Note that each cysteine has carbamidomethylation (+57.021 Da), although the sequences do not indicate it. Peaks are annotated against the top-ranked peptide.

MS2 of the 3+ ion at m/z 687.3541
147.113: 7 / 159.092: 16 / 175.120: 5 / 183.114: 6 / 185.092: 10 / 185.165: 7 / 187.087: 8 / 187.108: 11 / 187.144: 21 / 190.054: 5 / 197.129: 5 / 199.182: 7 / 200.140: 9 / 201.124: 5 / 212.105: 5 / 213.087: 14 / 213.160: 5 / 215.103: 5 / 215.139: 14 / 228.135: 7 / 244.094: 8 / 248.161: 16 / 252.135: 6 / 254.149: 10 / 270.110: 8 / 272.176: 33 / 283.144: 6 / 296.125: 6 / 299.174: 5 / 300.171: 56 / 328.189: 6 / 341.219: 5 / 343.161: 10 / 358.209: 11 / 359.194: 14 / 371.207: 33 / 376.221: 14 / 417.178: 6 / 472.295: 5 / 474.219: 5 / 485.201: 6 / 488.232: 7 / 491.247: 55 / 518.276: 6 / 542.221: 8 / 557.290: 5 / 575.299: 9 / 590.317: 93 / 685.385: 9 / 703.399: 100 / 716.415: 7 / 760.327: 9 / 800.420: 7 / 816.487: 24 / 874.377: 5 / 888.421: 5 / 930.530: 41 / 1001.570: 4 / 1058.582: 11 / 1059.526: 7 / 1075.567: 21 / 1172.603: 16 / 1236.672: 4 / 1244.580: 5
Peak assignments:
| m/z | ion |
|---|---|
| 147.11 | y_1 +K |
| 248.16 | y_2 +T |
| 376.22 | y_3 +Q |
| 491.25 | y_4 +D |
| 590.32 | y_5 +V |
| 703.40 | y_6 +L |
| 816.49 | y_7 +L |
| 930.53 | y_8 +N |
| 1001.57 | y_9 +A |
| 1058.58 | y_10 +G |
| 300.17 | b_2 +IW |
| 371.21 | b_3 +A |
| 518.28 | b_4 +F |
| 575.30 | b_5 +G |
| 888.42 | b_8 +PDT |
| 1244.58 | b_12 |
| 358.21 | y_3-H2O |
| 359.19 | y_3-NH3 |
| 474.22 | y_4-NH3 |
| 685.39 | y_6-H2O |
| 557.29 | b_5-H2O |
| 272.18 | a_2 |
| 185.09 | PD-CO internal |
| 185.17 | LV-CO internal |
| 187.11 | VD-CO internal |
| 200.14 | NL-CO internal |
| 213.09 | PD internal |
| 213.16 | LV internal |
| 215.10 | VD internal |
| 228.14 | NL internal |
| 244.09 | DQ internal |
| 270.11 | GPD internal |
| 299.17 | ANL internal |
| 328.19 | LVD internal |
| 341.22 | NLL internal |
| 343.16 | VDQ internal |
| 417.18 | FGPD internal |
| 485.20 | PDTNG internal |
| 159.09 | imm. W |
Possible peptides:
1. IWAFGPDTNGANLLVDQTK (very high)
PTMs: none; Elemental formula: C93H142N24O29; Bond coverage: 15 of 18; Source protein: Elongation factor 2 (SMACR_00852, A0A8S9A7J5); Order taken from the database: I1-W2, P6-T8

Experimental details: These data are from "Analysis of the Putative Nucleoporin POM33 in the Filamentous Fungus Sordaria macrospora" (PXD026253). The biological source of the sample is Sordaria macrospora. Sample details: material: mycelium; medium: biomalt maize medium (BMM), liquid; time: 3 days growth; extract: anti-TagRFP-T pulldown, in-gel tryptic digest. The digesting enzyme was trypsin. Instrument: Q Exactive HF. Peaks come from MaxQuant's processed lists, in which most multiply charged fragments are given as 1+.